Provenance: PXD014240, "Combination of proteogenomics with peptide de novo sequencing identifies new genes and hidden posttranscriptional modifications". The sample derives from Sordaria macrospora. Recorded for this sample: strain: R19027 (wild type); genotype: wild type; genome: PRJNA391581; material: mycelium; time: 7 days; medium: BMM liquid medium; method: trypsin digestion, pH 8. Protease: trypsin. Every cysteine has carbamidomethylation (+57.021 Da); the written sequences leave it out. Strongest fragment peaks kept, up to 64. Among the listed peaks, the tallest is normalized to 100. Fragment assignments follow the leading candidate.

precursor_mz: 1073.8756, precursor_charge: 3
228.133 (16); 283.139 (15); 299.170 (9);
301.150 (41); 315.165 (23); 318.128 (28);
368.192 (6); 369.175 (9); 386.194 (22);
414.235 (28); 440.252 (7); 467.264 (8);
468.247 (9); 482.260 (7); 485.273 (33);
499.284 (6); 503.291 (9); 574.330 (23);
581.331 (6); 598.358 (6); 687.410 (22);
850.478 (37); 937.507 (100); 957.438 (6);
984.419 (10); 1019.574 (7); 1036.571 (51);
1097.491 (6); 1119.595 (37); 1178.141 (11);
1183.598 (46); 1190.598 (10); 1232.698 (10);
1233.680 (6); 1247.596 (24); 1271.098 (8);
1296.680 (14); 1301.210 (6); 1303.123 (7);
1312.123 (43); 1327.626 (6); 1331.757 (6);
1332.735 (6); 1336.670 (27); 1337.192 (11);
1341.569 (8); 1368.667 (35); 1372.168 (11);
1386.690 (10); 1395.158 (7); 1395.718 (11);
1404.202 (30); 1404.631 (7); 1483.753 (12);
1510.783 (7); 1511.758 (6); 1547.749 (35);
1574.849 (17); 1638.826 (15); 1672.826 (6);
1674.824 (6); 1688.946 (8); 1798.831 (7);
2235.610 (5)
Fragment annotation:
503.291  y4
574.330  y5
687.410  y6
850.478  y7
937.507  y8
1036.571  y9
1183.598  y10
1296.680  y11
1510.783  y13
1638.826  y14
301.150  b3
414.235  b4
485.273  b5
598.358  b6
1232.698  y11-CH4SO
1331.757  y12-CH4SO
1574.849  y14-CH4SO
1303.123  y22-NH3^2+
1395.158  y24-NH3^2+
283.139  b3-H2O
467.264  b5-H2O
468.247  b5-NH3
581.331  b6-NH3
228.133  internal NL
299.170  internal NLA
315.165  internal SNL
Top hit: VSNLAIENDFNNHIQDVLM[+15.9949]VSYLANTIR
Posterior probability: 0.99
Modifications: oxidation on M19 | Elemental formula: C140H223N39O46S | Monoisotopic mass: 3218.6030 Da | Precursor error: +0.6 ppm | Intensity explained: 53% | Protein: Eukaryotic translation initiation factor 3 subunit F (SMACR_02708, A0A8S9A052) | Protein positions: 268-295 | Measured neutral mass: 3218.605 Da